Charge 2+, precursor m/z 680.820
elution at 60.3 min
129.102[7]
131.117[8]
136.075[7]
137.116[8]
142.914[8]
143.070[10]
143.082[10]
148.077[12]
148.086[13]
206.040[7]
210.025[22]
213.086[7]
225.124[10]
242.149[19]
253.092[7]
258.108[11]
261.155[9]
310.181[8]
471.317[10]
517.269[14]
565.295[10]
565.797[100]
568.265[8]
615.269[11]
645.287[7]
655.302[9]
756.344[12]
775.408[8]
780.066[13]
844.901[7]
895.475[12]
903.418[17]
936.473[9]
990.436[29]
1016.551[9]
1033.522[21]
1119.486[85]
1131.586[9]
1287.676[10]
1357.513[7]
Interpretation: IQESFTSEEER[+6.0201] [0.99]
Mods: a heavy SILAC label on R11
Formula: C50[13C]6H87N15O24
Calculated mass: 1359.6250 Da
Intensity explained: 35%
Backbone bonds with an ion: 7 of 10
Organism: Homo sapiens
Order taken from the database: I1-Q2, E10-R11
Annotation:
225.124	b2-NH3
242.149	b2
310.181	y2
568.265	y4
615.269	y10-H2O²⁺
655.302	y5
756.344	y6
903.418	y7
990.436	y8
1119.486	y9

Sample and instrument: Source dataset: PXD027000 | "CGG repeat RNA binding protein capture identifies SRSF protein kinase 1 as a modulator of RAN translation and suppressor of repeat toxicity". The origin of the sample is Homo sapiens. Conditions of this sample: strain: HEK293T; material: cells; extract: FLAG pull-down of PP7-tagged RNA. The digest was prepared with trypsin. Recorded with HCD fragmentation (instrument: Orbitrap Fusion).